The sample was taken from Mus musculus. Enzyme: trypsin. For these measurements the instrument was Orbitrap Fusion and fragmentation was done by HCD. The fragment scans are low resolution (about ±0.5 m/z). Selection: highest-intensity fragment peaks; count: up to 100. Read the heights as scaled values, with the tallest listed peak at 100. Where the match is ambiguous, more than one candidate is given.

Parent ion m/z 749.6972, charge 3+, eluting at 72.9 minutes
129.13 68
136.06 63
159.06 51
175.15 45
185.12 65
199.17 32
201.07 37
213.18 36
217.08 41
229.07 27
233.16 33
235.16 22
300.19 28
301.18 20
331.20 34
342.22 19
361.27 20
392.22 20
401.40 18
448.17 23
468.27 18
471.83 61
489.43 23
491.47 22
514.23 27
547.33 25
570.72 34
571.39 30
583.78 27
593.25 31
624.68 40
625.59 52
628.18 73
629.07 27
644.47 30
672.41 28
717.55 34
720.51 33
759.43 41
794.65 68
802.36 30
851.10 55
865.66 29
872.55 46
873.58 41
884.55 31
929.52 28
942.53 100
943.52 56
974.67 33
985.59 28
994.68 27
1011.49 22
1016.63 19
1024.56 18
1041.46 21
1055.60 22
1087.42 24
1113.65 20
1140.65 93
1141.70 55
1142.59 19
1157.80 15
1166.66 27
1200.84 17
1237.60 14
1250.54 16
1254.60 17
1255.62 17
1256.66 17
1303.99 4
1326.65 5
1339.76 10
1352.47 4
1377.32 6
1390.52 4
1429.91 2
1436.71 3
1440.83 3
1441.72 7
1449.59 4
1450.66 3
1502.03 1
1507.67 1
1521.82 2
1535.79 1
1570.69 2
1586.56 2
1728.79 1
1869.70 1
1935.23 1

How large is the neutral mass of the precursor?
2246.070 Da, calculated as (m/z − 1.00728) × 3.

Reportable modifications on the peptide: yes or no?
No, none to report.

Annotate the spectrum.
y1 +R: 175.15
y2 +W: 361.27
y3 +Q: 489.43
y7: 942.53
y7++: 471.83
y9 +PT: 1140.65
y9++: 570.72
y10 +N: 1254.60
y10++: 628.18
y11 +W: 1440.83
y12++ +F: 794.65
y13++ +I: 851.10
b2 +TD: 217.08
b3 +N: 331.20
b5 +SE: 547.33
b13++: 759.43
b11-H2O++: 644.47
immonium W: 159.06
y7 iso1: 943.52
y9 iso1: 1141.70

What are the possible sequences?
1. TDNSEIFWNPTPDIKQWR	99%

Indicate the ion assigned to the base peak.
The peak at m/z 942.53 is the ion y7, which here means the last 7 residues (PDIKQWR), charge 1+.

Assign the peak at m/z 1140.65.
The peak at m/z 1140.65 comes from y9, that is, the last 9 residues (PTPDIKQWR), charge 1+.

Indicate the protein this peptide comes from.
Oxysterol-binding protein-related protein 8 (Osbpl8, B9EJ86), residues 650 to 667.

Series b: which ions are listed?
b2, b3, b5 and b13.